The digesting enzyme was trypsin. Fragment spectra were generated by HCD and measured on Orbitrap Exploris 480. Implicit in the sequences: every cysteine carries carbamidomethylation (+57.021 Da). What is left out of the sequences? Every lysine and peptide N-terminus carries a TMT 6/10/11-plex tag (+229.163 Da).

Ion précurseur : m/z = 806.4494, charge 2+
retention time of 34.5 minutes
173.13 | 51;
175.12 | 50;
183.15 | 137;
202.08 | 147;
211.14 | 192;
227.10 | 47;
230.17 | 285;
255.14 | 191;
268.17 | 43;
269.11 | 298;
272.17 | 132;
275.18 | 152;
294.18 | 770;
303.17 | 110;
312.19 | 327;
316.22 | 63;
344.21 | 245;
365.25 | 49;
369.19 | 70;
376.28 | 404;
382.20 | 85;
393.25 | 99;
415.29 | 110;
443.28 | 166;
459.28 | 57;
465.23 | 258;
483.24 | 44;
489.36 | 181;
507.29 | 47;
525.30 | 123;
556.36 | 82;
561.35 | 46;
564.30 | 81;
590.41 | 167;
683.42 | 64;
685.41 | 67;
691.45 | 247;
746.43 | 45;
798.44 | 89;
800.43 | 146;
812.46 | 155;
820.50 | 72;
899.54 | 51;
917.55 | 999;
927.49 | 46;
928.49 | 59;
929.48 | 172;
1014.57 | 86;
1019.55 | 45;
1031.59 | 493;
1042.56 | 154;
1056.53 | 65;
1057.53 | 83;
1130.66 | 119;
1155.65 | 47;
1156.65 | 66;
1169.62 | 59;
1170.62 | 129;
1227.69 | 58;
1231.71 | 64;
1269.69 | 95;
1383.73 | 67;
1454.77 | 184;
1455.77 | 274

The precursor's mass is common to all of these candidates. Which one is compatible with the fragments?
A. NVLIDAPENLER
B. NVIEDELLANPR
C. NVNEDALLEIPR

B fits best. Per candidate, the matched b and y ions number 6 for A, 15 for B and 5 for C.

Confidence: confident
Interpreted peaks: 175.12 y1+, 230.17 intact tag, 255.14 y2-NH3+, 272.17 y2+, 316.22 a1+, 344.21 b1+, 369.19 y3-NH3+, 415.29 a2+, 443.28 b2+, 556.36 b3+, 683.42 y6+, 685.41 b4+, 800.43 b5+, 812.46 y7+, 927.49 y8+, 929.48 b6+, 1014.57 a7+, 1042.56 b7+, 1056.53 y9+, 1057.53 y9+ iso1, 1155.65 b8+, 1156.65 b8+ iso1, 1169.62 y10+